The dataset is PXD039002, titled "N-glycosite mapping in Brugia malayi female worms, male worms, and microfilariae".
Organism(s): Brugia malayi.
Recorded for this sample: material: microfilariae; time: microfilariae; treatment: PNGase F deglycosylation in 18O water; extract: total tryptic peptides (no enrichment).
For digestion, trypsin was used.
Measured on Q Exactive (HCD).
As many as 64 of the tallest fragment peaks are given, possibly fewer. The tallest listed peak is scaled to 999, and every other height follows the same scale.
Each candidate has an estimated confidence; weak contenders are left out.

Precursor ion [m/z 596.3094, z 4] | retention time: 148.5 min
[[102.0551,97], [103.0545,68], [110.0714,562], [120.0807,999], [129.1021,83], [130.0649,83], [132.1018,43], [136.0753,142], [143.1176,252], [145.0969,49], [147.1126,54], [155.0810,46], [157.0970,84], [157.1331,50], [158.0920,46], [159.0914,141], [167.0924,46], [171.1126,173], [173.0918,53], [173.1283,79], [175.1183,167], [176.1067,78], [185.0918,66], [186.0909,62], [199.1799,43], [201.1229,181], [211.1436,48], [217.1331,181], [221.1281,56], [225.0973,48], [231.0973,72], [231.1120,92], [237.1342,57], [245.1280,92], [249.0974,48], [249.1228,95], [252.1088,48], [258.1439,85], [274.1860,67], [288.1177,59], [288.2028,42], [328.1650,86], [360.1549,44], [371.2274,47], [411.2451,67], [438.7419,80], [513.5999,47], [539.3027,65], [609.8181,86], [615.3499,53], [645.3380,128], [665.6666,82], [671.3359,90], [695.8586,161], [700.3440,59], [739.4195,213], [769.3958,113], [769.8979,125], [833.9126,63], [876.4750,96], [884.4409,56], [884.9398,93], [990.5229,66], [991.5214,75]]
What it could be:
1. LGISPFTEFTADINHSLQHVR: 99%
PTMs: none
Precursor error: -1.8 ppm
Explained intensity: 81%
Bonds covered: 16 of 20
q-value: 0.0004
Protein's organism: Brugia malayi
Measured neutral mass: 2381.208 Da
Stretches of unproven order: L1-G2, P5-F6, D12-I13, S16-L17
Marked peaks:
102.0551	immonium E
110.0714	immonium H
120.0807	immonium F
143.1176	a2
145.0969	int(TA-CO)
155.0810	int(TA-H2O)
157.0970	int(SP-CO)
158.0920	y1-NH3
171.1126	b2
173.0918	int(TA)
173.1283	int(IS-CO)
175.1183	y1
185.0918	int(SP)
201.1229	int(IS)
217.1331	int(PF-CO)
221.1281	int(FT-CO)
225.0973	int(HS)
231.0973	int(TE)
231.1120	int(FT-H2O)
237.1342	int(HV)
245.1280	int(PF)
249.1228	int(FT)
252.1088	int(NH)
258.1439	int(GIS)
274.1860	y2
288.1177	int(TAD)
371.2274	b4
411.2451	y3
438.7419	y7++
539.3027	y4
609.8181	y10++
615.3499	b6
645.3380	y11++
671.3359	y17+++
695.8586	y12++
700.3440	y18+++
739.4195	y6
769.3958	y13++
769.8979	y13++ 13C
833.9126	y14++
876.4750	y7
884.4409	y15++
884.9398	y15++ 13C
990.5229	y8
991.5214	y8 13C